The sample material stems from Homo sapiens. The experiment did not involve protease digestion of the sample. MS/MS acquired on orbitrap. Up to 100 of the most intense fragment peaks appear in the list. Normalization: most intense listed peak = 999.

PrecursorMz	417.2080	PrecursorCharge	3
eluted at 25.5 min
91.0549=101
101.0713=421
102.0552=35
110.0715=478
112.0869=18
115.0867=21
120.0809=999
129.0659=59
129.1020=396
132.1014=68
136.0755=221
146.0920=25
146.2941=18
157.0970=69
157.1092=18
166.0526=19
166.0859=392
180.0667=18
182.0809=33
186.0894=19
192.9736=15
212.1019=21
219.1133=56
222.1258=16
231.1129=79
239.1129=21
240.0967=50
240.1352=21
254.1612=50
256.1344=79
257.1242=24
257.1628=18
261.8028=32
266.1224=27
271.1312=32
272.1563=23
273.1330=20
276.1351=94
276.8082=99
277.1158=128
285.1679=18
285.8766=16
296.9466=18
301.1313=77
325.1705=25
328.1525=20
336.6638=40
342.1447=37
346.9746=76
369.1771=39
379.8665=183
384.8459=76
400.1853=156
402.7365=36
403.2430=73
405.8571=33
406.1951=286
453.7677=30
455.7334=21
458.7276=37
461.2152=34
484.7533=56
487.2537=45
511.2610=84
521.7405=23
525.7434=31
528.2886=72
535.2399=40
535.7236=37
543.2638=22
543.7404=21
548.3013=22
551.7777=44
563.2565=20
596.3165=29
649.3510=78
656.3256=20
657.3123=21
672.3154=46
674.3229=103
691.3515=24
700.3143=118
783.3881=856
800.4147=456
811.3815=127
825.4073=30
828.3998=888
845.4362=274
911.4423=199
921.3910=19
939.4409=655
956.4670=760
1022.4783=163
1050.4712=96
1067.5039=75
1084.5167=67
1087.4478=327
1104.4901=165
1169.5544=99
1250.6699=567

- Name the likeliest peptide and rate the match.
  KQRDYHQQF
Estimated confidence: 99%

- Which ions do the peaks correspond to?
  120.08,b2-H2O²⁺
828.40,b6
956.47,b7
939.44,b7-NH3
110.07,H immonium
800.41,a6
101.07,Q immonium
166.09,y1
406.20,b6-NH3²⁺
136.08,Y immonium
1104.49,y8-NH3
277.12,y2-NH3
811.38,b6-NH3
674.32,b5-NH3
276.14,y2-H2O
511.26,b4-NH3
256.13,b4-NH3²⁺
301.13,int. YH
1067.50,b8-NH3
528.29,b4
1084.52,b8
266.12,int. HQ
257.12,int. QQ
691.35,b5
240.14,b2-NH3
563.26,int. QRDY
273.13,int. YH-CO
257.16,b2
285.17,int. QR
112.09,R-NH3 immonium